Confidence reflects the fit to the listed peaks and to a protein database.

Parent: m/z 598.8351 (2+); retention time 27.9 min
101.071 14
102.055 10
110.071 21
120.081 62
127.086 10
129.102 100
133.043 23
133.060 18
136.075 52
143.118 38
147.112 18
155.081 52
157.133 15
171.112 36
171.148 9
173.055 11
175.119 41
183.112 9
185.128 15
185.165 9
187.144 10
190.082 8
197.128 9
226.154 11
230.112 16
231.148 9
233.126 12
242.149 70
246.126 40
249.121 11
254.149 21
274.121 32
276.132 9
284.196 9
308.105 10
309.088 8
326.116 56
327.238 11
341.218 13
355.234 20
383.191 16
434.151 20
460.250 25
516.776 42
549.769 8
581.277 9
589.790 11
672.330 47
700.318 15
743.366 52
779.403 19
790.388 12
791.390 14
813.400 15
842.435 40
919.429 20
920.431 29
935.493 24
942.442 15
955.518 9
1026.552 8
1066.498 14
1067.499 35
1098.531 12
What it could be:
* GIALVAPDTSPR, high, 99%
PTMs: none
Formula: C52H89N15O17
Monoisotopic mass: 1195.6561 Da
Explained intensity: 29%
Peptide ends: one end was not made by the enzyme
Peak identities:
143.12,a2
171.11,b2
175.12,y1
242.15,b3
284.20,internal ALV
327.24,a4
355.23,b4
383.19,internal VAPD
460.25,y4
672.33,y6
743.37,y7
842.44,y8
955.52,y9
1026.55,y10

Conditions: Origin (species): Arabidopsis thaliana. Proteolysis: trypsin. Measured on LTQ (HCD).